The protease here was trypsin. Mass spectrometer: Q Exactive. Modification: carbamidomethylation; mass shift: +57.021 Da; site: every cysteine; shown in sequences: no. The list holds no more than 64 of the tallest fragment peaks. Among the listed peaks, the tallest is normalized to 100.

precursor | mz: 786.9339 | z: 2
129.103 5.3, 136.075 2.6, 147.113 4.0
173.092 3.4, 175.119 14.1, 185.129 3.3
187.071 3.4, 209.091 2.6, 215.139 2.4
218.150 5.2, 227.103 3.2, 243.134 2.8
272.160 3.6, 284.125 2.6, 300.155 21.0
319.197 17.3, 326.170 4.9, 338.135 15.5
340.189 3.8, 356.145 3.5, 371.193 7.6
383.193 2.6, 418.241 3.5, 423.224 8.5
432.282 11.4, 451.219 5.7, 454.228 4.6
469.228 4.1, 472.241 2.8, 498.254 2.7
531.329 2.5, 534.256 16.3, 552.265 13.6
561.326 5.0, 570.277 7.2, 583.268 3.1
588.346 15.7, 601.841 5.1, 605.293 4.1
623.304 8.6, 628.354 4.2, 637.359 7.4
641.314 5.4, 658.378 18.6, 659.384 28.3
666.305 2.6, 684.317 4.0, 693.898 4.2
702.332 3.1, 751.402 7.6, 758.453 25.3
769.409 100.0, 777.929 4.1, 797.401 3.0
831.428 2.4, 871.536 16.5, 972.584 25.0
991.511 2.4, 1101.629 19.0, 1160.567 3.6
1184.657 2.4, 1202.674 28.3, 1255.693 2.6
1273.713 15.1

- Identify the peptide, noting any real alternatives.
  * ADIATETLVAGLKDR (firm)

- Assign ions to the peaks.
  659.38 is y6 | 1202.67 is y11 | 758.45 is y7 | 972.58 is y9 | 300.16 is b3 | 1101.63 is y10 | 871.54 is y8 | 588.35 is y5 | 1273.71 is y12 | 175.12 is y1 | 371.19 is b4 | 637.36 is y12^2+ | 601.84 is y11^2+ | 454.23 is b5-H2O | 628.35 is y12-H2O^2+ | 693.90 is y13^2+ | 777.93 is prec-H2O^2+ | 684.32 is b7-H2O | 272.16 is a3 | 418.24 is y3 | 173.09 is internal AT | 187.07 is b2 | 185.13 is internal IA | 702.33 is b7 | 583.27 is b6-H2O | 797.40 is b8-H2O | 472.24 is b5 | 1255.69 is y12-H2O | 531.33 is y4 | 215.14 is internal TL | 1184.66 is y11-H2O